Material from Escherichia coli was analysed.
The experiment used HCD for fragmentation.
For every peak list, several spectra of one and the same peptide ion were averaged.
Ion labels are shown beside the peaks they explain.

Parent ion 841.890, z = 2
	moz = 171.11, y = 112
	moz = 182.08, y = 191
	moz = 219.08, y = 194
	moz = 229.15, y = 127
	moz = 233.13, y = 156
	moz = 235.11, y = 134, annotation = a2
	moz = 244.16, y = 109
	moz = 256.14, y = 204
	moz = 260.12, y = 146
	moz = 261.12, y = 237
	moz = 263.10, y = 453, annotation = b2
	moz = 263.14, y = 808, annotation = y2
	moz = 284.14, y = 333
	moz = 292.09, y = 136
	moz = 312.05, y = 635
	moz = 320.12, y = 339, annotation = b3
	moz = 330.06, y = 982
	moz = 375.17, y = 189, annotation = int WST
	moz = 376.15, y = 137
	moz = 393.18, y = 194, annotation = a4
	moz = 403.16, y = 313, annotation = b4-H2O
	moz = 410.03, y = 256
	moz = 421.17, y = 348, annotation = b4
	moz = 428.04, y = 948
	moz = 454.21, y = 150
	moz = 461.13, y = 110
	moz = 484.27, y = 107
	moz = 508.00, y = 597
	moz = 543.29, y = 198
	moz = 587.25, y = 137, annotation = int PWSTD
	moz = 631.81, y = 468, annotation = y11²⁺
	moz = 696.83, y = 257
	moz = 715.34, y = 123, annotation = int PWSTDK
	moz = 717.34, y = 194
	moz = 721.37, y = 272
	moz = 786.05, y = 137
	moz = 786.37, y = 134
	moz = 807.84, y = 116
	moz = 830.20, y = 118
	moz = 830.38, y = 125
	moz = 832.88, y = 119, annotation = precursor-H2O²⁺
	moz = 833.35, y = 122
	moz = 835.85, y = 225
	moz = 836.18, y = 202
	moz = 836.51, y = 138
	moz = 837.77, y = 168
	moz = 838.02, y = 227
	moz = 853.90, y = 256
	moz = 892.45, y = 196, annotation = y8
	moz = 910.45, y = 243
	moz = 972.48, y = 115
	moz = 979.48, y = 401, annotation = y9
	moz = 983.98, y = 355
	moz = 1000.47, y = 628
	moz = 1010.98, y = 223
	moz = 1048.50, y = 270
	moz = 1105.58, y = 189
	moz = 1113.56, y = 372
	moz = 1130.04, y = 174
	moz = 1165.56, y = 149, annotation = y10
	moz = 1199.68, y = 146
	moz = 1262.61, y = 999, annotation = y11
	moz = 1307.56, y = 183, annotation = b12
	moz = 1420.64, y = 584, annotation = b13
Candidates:
1) FDGTPWSTDKDGIIM 0.99
Modifications: none
Elemental formula: C75H111N17O25S
Theoretical neutral mass: 1681.7658 Da
Bond coverage: 8 of 14
Protein match: Phosphoglucomutase (pgm, P36938)
Residues: 400-414